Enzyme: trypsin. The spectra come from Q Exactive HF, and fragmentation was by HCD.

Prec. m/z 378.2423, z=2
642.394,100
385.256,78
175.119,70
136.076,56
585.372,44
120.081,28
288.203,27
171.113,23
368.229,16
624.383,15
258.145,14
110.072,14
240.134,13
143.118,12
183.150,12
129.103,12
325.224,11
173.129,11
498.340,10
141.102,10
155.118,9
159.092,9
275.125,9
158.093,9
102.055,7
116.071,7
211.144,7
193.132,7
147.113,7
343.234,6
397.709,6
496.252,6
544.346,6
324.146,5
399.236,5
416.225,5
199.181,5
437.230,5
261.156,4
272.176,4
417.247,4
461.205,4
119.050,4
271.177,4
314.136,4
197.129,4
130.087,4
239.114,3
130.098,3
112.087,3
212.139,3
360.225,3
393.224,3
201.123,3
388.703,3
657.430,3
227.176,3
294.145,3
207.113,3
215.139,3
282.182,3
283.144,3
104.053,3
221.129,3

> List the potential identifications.
  LGSIPLR (0.98)

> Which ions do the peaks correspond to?
y1+ = 175.12; y2+ = 288.20; y3+ = 385.26; y4+ = 498.34; y5+ = 585.37; y6+ = 642.39; b2+ = 171.11; b3+ = 258.15; y1-NH3+ = 158.09; y2-NH3+ = 271.18; y3-NH3+ = 368.23; y6-H2O+ = 624.38; b3-H2O+ = 240.13; a2+ = 143.12; internal SI-CO = 173.13; internal IP-CO = 183.15; internal SI = 201.12; internal IP = 211.14; Imm-R-NH3 = 112.09